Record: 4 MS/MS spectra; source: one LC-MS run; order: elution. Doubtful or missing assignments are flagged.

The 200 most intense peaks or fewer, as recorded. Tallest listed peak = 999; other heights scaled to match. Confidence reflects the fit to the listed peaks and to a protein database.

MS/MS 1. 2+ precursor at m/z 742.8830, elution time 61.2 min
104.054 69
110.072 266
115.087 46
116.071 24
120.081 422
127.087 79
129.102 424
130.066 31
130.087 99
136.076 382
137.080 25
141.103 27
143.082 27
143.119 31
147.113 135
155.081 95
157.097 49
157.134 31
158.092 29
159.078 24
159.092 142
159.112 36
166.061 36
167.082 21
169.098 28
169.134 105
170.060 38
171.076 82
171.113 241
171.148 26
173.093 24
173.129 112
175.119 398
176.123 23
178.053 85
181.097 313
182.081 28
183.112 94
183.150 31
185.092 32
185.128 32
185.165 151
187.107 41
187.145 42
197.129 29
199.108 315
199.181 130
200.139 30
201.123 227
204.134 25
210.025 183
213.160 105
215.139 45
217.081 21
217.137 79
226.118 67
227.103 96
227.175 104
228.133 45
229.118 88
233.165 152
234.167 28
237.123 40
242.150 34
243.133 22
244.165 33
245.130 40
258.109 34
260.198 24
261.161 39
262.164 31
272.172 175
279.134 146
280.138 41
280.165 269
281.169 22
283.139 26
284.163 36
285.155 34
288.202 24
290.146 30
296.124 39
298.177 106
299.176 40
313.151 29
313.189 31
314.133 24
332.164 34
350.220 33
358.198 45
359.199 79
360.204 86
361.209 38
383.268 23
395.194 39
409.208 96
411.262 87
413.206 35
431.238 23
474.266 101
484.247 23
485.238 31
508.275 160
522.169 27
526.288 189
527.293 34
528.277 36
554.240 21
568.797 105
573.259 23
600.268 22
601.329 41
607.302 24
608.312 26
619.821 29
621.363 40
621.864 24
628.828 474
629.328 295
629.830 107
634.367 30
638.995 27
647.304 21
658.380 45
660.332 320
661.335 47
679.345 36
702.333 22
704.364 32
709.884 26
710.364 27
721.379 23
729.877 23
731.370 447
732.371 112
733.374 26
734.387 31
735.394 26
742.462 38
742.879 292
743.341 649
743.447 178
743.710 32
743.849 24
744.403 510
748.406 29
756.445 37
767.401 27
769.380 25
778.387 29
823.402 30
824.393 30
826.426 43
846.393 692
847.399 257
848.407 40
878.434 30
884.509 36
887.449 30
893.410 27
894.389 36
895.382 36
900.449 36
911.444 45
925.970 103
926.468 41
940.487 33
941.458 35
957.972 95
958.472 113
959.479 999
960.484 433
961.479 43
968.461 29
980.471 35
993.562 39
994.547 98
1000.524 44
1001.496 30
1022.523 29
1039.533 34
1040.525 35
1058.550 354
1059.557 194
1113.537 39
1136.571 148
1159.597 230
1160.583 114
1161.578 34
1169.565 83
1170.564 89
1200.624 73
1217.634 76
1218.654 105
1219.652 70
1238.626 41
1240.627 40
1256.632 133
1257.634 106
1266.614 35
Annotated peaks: 175.12 is y1; 290.15 is y2; 474.27 is y4; 660.33 is y6; 731.37 is y7; 846.39 is y8; 959.48 is y9; 1058.55 is y10; 1159.60 is y11; 628.83 is y12++; 229.12 is b2; 526.29 is b5; 158.09 is y1-NH3; 619.82 is y12-H2O++; 409.21 is b4-H2O; 508.28 is b5-H2O; 621.36 is b6-H2O; 201.12 is a2; 298.18 is a3; 742.88 is p++; 258.11 is int AGE; 296.12 is int DPT-H2O; 314.13 is int DPT; 411.26 is int PTVL; 413.21 is int DPTV; 176.12 is y1 13C; 527.29 is b5 13C; 629.33 is y12++ 13C; 629.83 is y12++ 13C2; 661.34 is y6 13C; 732.37 is y7 13C; 733.37 is y7 13C2; 847.40 is y8 13C; 848.41 is y8 13C2; 960.48 is y9 13C; 1059.56 is y10 13C
Assignment: LDPTVLDAGELAN(deam)R (confidence 0.99)
Calculated mass: 1483.7518 Da; Order taken from the database: L1-D2, G9-E10, L11-A12

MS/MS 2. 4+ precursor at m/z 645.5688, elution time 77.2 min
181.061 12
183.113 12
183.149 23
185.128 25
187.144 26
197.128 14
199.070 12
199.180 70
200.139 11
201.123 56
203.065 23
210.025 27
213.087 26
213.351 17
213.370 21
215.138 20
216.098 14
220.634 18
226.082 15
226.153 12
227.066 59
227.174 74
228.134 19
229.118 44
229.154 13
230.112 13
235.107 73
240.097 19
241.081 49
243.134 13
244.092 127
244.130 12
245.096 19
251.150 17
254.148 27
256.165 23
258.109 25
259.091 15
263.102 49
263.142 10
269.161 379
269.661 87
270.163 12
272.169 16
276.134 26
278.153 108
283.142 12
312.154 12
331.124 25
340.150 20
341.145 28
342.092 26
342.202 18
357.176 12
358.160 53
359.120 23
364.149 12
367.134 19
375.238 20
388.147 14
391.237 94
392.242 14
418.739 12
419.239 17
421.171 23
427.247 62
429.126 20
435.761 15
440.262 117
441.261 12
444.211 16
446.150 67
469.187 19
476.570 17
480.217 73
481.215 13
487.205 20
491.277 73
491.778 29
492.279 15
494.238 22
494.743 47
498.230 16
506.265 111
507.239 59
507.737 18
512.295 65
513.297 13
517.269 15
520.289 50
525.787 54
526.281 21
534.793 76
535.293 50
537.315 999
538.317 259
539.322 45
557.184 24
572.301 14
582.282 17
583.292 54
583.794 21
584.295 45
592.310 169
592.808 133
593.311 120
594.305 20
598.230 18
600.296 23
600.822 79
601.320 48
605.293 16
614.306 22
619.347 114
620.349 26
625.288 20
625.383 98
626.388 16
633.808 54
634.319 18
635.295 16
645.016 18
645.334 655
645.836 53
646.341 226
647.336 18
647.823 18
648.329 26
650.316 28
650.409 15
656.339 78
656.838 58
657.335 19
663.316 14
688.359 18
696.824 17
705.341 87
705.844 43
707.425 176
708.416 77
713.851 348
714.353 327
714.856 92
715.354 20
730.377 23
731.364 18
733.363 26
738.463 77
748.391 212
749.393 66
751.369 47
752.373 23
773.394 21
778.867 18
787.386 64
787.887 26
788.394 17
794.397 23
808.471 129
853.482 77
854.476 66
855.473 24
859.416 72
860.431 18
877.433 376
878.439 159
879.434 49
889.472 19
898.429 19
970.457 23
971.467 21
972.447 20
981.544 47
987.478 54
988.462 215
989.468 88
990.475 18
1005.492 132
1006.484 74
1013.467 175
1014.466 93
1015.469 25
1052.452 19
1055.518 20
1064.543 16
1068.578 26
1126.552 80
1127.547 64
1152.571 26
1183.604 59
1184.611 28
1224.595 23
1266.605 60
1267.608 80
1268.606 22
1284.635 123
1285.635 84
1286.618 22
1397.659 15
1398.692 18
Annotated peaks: 278.15 is y2; 391.24 is y3; 506.27 is y4; 619.35 is y5; 748.39 is y6; 877.43 is y7; 1005.49 is y8; 1152.57 is y9; 1267.61 is y10; 375.24 is b3; 512.30 is b4; 625.38 is b5; 738.46 is b6; 853.48 is b7; 427.25 is b7++; 981.54 is b8; 491.28 is b8++; 1068.58 is b9; 534.79 is b9++; 1183.60 is b10; 592.31 is b10++; 656.34 is b11++; 713.85 is b12++; 787.39 is b13++; 730.38 is y6-H2O; 731.36 is y6-NH3; 859.42 is y7-H2O; 987.48 is y8-H2O; 988.46 is y8-NH3; 494.24 is y8-H2O++; 494.74 is y8-NH3++; 625.29 is y10-H2O++; 418.74 is b7-NH3++; 525.79 is b9-H2O++; 526.28 is b9-NH3++; 647.34 is b11-H2O++; 647.82 is b11-NH3++; 705.34 is b12-NH3++; 778.87 is b13-NH3++; 199.18 is int LL-CO; 201.12 is int LD-CO; 203.07 is int SD; 215.14 is int EL-CO; 216.10 is int QS; 227.17 is int LL; 229.12 is int LD; 230.11 is int QE-CO; 235.11 is int DF-CO; 240.10 is int QE-H2O; 241.08 is int EE-H2O; 243.13 is int EL; 244.09 is int DQ; 251.15 is int HL; 258.11 is int QE; 259.09 is int EE; 263.10 is int DF; 276.13 is int FQ; 331.12 is int DQS; 340.15 is int ELD-H2O; 342.20 is int LLD; 357.18 is int LDQ; 358.16 is int ELD; 359.12 is int DQD; 444.21 is int LDQS; 446.15 is int DQSD; 487.21 is int EELD; 245.10 is int DQ 13C; 392.24 is y3 13C; 419.24 is b7-NH3++ 13C; 491.78 is b8++ 13C; 492.28 is b8++ 13C2; 513.30 is b4 13C; 535.29 is b9++ 13C; 592.81 is b10++ 13C; 593.31 is b10++ 13C2; 620.35 is y5 13C; 626.39 is b5 13C; 648.33 is b11-NH3++ 13C; 656.84 is b11++ 13C; 657.34 is b11++ 13C2; 705.84 is b12-NH3++ 13C; 714.35 is b12++ 13C; 714.86 is b12++ 13C2; 715.35 is b12++ 13C3; 749.39 is y6 13C; 787.89 is b13++ 13C; 788.39 is b13++ 13C2; 878.44 is y7 13C; 989.47 is y8-NH3 13C; 990.48 is y8-NH3 13C2; 1184.61 is b10 13C; 1268.61 is y10 13C
Assignment: KFVHLLDQSDQDFQEELDLMK isolated at M+1 (confidence 0.90)
Calculated mass: 2577.2421 Da; Order taken from the database: K1-V3, M20-K21

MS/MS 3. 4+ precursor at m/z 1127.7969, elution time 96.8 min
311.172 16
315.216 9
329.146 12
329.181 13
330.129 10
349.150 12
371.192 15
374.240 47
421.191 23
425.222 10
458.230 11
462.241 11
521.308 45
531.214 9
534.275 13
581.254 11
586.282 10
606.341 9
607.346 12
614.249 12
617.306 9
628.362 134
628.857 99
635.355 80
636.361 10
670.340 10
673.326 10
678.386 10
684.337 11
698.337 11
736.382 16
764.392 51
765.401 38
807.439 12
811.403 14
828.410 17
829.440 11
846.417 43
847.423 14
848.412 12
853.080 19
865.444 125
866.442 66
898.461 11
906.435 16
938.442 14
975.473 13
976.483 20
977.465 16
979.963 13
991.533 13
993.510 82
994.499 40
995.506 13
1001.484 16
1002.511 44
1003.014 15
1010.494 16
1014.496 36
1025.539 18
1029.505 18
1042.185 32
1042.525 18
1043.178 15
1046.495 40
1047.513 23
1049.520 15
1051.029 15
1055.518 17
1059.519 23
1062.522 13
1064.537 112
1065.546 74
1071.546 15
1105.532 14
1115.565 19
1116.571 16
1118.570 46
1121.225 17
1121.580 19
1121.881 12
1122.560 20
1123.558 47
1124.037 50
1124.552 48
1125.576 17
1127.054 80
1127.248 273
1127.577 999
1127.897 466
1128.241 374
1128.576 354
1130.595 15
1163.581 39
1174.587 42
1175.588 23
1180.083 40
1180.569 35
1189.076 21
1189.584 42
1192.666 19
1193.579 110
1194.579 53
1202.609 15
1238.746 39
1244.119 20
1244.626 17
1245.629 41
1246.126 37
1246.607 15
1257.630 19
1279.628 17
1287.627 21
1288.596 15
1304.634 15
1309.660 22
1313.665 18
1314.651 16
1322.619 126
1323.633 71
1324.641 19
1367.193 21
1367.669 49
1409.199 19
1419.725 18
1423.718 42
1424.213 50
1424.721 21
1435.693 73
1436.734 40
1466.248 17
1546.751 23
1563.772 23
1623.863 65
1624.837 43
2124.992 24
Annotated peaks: 374.24 is y3; 521.31 is y4; 635.36 is y5; 764.39 is y6; 865.44 is y7; 993.51 is y8; 1064.54 is y9; 1193.58 is y10; 1322.62 is y11; 1435.69 is y12; 1563.77 is y13; 349.15 is b3; 462.24 is b4; 846.42 is b7; 1046.50 is b9; 1174.59 is b10; 828.41 is b15++; 979.96 is b18++; 1180.08 is b22++; 1244.12 is b23++; 1287.63 is b24++; 848.41 is y7-NH3; 975.47 is y8-H2O; 976.48 is y8-NH3; 1047.51 is y9-NH3; 1304.63 is y11-H2O; 1546.75 is y13-NH3; 1122.56 is y19-H2O++; 1309.66 is y23-H2O++; 1014.50 is b19-H2O++; 311.17 is int EAK-H2O; 329.15 is int QEA; 329.18 is int EAK; 330.13 is int EEA; 371.19 is int ELQ; 636.36 is y5 13C; 765.40 is y6 13C; 847.42 is b7 13C; 866.44 is y7 13C; 1065.55 is y9 13C; 1175.59 is b10 13C; 1194.58 is y10 13C; 1244.63 is b23++ 13C; 1323.63 is y11 13C; 1324.64 is y11 13C2
Assignment: YQGLQQQEAKPDGLVTDSSAELQSLEQQLEEAQTENFNIK isolated at M+1 (confidence 0.80); alternatively YQGLQQQEAKPDGLVTDSSAELQSLEQ(deam)QLEEAQTENFNIK (confidence 0.05)
A deamidated peptide is hard to tell from a heavier isotope of the unmodified one.

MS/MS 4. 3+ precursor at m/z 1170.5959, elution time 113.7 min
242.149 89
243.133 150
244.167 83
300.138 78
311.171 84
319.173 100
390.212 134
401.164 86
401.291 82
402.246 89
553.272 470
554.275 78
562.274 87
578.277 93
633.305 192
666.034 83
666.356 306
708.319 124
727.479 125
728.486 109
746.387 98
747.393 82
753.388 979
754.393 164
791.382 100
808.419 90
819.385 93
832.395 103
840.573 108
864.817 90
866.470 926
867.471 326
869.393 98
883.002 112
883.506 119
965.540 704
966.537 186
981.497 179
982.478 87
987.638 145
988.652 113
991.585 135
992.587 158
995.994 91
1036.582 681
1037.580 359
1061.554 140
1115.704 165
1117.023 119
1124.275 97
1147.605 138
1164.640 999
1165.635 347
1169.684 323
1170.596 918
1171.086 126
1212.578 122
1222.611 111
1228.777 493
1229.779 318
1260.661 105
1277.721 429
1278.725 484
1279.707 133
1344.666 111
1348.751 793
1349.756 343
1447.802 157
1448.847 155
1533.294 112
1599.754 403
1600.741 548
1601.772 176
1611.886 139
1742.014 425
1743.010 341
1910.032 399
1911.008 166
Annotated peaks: 319.17 is y3; 390.21 is y4; 553.27 is y5; 666.36 is y6; 753.39 is y7; 866.47 is y8; 965.54 is y9; 1036.58 is y10; 1164.64 is y11; 1277.72 is y12; 1348.75 is y13; 1910.03 is y18; 1599.75 is b13; 1147.61 is y11-NH3; 791.38 is b13-H2O++; 242.15 is int QI; 300.14 is int PAM; 311.17 is int NVP; 633.31 is int PAMYVA; 554.28 is y5 13C; 754.39 is y7 13C; 867.47 is y8 13C; 966.54 is y9 13C; 1037.58 is y10 13C; 1165.64 is y11 13C; 1278.73 is y12 13C; 1349.76 is y13 13C
Assignment: EKMTQIMFETFNVPAMYVAIQAVLSLYASGR isolated at M+1 (confidence 0.85)
Calculated mass: 3507.7604 Da; Order taken from the database: E1-V13, P14-V18, S29-R31

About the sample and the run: Taxon: Homo sapiens. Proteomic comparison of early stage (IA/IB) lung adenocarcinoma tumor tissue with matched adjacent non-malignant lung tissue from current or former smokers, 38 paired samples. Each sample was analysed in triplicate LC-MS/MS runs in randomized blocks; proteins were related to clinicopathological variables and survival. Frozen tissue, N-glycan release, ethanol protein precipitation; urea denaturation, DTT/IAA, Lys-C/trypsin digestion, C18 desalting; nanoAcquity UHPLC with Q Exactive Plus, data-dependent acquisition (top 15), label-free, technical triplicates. The sample: material: lung tissue; clinical group: adjacent non-malignant lung tissue; method: nanoLC-MS/MS, Q Exactive Plus, data-dependent, label-free. Proteins were subjected to digestion with trypsin. Fragmentation type: HCD.